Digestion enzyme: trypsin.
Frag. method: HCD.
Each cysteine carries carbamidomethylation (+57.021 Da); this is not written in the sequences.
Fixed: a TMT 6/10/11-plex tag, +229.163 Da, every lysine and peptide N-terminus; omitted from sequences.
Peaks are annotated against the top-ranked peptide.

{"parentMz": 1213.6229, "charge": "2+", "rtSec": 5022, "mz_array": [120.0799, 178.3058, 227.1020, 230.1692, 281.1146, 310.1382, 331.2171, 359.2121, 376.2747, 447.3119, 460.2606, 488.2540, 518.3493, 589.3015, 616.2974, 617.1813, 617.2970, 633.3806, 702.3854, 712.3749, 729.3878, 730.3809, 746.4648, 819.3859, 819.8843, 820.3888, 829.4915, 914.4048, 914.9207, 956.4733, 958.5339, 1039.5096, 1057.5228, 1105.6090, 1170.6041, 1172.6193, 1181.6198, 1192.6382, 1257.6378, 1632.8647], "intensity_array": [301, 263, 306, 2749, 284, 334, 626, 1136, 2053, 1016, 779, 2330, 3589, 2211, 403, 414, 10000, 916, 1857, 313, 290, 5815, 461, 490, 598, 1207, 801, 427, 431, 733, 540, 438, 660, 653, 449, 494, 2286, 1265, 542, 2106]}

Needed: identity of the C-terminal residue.
K, lysine.

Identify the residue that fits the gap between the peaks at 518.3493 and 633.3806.
A gap of 115.0313 fits aspartate (D), residue mass 115.0269.

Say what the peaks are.
376.2747 y_1 +K, 447.3119 y_2 +A, 518.3493 y_3 +A, 633.3806 y_4 +D, 746.4648 y_5 +L, 359.2121 b_1 +E, 488.2540 b_2 +E, 617.2970 b_3 +E, 730.3809 b_4 +I, 956.4733 b_6 +PE, 1057.5228 b_7 +T, 1170.6041 b_8 +I, 1257.6378 b_9 +S, 829.4915 y_6-64, 958.5339 y_7-64, 1105.6090 y_8-64, 1192.6382 y_9-64, 1632.8647 y_13-64, 712.3749 b_4-18, 1039.5096 b_7-18, 331.2171 a_1, 460.2606 a_2, 589.3015 a_3, 702.3854 a_4, 1181.6198 precursor-64^2, 227.1020 int. PE, 120.0799 imm(F), 230.1692 intact tag

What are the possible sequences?
EEEIPETISFEM[+15.9949]LDAAK
Est. probability: 99%

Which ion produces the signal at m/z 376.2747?
The ion observed at m/z 376.2747 is y_1. It represents the last residue (K), charge 1+.

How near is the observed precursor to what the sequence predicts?
That is an error of -1.1 ppm, since the calculated m/z is 1213.6243.

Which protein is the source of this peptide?
Protein FAM162A (Fam162a, Q9D6U8, Mus musculus), residues 81 to 97.